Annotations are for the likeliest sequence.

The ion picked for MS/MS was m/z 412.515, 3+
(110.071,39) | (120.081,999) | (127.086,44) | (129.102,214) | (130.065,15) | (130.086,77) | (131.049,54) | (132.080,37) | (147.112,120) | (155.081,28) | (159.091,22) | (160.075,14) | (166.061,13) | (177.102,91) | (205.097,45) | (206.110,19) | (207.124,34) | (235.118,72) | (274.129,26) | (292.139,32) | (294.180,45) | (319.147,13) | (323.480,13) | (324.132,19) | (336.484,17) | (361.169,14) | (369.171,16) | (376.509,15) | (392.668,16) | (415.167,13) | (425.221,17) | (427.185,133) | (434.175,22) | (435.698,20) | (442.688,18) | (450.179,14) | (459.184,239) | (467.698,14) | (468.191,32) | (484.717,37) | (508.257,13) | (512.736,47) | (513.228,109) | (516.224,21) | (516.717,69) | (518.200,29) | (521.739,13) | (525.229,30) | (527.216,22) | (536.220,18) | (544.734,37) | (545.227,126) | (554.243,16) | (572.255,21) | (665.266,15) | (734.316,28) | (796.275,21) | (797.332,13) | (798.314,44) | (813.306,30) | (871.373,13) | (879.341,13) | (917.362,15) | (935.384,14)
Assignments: 147.112 = y1 +K, 294.180 = y2 +F, 425.221 = y3 +M, 572.255 = y4 +M(+15.99), 797.332 = y6 +QD(-18.01), 467.698 = y7(2+) +H, 516.224 = y8(2+) +P, 544.734 = y9(2+) +G, 205.097 = b2 +FG, 129.102 = y1-H2O, 130.086 = y1-NH3, 508.257 = y4-CH4SO, 554.243 = y4-H2O, 917.362 = y7-NH3, 435.698 = y7-CH4SO(2+), 459.184 = y7-NH3(2+), 512.736 = y9-CH4SO(2+), 324.132 = b6-NH3(2+), 177.102 = a2, 127.086 = int GP-CO, 155.081 = int GP, 207.124 = int PH-CO, 235.118 = int PH, 292.139 = int GPH, 110.071 = imm(H), 120.081 = imm(F)
Best match: FGPHQD(-18.01)M(+15.99)MFK (confidence 0.75)
Precursor neutral mass: 1234.523 Da

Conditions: Sample species: Escherichia coli. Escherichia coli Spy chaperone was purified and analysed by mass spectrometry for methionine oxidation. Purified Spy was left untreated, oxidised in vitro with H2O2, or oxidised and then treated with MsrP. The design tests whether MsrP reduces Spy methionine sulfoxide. The enzyme used for digestion was trypsin. MS used: Orbitrap Astral.